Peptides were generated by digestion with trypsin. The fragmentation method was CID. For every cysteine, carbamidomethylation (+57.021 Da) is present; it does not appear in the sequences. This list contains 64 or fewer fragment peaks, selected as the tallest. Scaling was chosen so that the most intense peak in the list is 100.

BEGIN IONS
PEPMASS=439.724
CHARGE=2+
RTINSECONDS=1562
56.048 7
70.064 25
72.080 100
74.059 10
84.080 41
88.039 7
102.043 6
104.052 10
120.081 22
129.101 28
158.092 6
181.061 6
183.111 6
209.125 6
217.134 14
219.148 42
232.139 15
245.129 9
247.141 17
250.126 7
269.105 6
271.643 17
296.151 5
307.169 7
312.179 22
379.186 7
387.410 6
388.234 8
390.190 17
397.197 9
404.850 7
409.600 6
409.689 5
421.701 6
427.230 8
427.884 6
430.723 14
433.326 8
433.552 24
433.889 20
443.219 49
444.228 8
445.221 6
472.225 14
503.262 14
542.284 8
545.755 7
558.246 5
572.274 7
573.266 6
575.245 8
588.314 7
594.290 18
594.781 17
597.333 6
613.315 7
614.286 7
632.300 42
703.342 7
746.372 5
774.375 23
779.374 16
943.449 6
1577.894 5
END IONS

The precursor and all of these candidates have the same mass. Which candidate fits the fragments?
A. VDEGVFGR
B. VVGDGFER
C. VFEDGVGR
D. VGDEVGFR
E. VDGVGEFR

Choice C (VFEDGVGR).

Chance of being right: 0.99
Annotation:
232.139,y2
388.234,y4
503.262,y5
632.300,y6
779.374,y7
390.190,y7²⁺
247.141,b2
158.092,y1-NH3
614.286,y6-H2O
219.148,a2
430.723,prec-H2O²⁺
72.080,imm(V)
88.039,imm(D)
120.081,imm(F)
Likely interfering peptide: KPFTGGDAVMHR, 3+, precursor 439.23. Ions: y2 312.179, y3 443.219, b6 588.314, b7 703.342, y9 943.449